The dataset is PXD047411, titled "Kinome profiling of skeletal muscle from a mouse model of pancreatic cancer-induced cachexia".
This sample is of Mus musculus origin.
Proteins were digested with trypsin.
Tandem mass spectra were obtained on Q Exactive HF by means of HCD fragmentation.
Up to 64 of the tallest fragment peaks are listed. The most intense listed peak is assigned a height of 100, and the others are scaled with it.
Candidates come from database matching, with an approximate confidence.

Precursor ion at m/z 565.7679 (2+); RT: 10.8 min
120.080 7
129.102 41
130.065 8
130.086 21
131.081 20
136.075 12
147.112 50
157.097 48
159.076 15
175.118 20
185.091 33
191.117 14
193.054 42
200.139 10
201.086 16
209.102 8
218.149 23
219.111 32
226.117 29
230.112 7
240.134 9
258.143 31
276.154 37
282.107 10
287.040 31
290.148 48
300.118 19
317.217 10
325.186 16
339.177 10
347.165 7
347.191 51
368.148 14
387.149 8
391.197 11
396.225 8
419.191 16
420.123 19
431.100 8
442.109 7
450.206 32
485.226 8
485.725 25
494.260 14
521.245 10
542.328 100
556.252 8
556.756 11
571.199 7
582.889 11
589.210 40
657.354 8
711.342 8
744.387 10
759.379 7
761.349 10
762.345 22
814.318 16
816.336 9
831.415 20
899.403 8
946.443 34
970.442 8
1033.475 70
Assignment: PSDSSDPQVAK - 0.99
Modifications: none | Molecular formula: C46H75N13O20 | Monoisotopic mass: 1129.5251 Da | Error: -3.4 ppm | Backbone bonds with an ion: 9 of 10 | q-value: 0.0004 | Source protein: Titin (Ttn, A2ASS6) | Taxon: Mus musculus | Residues whose order the peaks leave open: P7-Q8
Assigned peaks: 129.102 (y1-H2O), 130.086 (y1-NH3), 147.112 (y1), 157.097 (a2), 185.091 (b2), 200.139 (y2-H2O), 218.149 (y2), 226.117 (int(PQ)), 282.107 (b3-H2O), 300.118 (b3), 317.217 (y3), 325.186 (int(PQV)), 387.149 (b4), 396.225 (int(PQVA)), 542.328 (y5), 571.199 (b6-H2O), 589.210 (b6), 657.354 (y6), 744.387 (y7), 814.318 (b8), 831.415 (y8), 946.443 (y9), 1033.475 (y10)